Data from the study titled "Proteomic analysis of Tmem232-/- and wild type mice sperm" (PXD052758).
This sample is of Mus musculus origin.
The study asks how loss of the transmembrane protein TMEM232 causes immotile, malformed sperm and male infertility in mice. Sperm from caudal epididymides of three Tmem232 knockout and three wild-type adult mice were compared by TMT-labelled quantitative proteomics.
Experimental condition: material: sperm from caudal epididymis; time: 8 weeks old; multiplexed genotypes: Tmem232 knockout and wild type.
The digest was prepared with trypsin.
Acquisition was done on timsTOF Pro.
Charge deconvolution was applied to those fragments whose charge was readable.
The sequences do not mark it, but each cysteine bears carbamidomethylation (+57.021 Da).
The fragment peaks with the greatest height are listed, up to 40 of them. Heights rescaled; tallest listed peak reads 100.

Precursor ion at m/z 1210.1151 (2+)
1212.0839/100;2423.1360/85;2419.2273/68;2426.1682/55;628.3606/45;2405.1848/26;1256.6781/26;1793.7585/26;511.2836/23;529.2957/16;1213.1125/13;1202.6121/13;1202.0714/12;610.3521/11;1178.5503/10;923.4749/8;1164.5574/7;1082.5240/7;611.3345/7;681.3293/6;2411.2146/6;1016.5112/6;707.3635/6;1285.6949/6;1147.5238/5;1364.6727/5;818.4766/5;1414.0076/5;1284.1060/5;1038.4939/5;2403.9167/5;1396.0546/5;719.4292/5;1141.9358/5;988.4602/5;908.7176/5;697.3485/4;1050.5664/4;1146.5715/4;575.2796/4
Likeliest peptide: ASYISSAQLDQPDPGAVAAAAIFR
Match probability: 0.60
Other candidates: anything else, 0.40
Precursor neutral mass: 2418.216 Da
Assignments: y7 (719.4292); y8 (818.4766); b11 (1164.5574); b11-NH3 (1147.5238); precursor (2419.2273)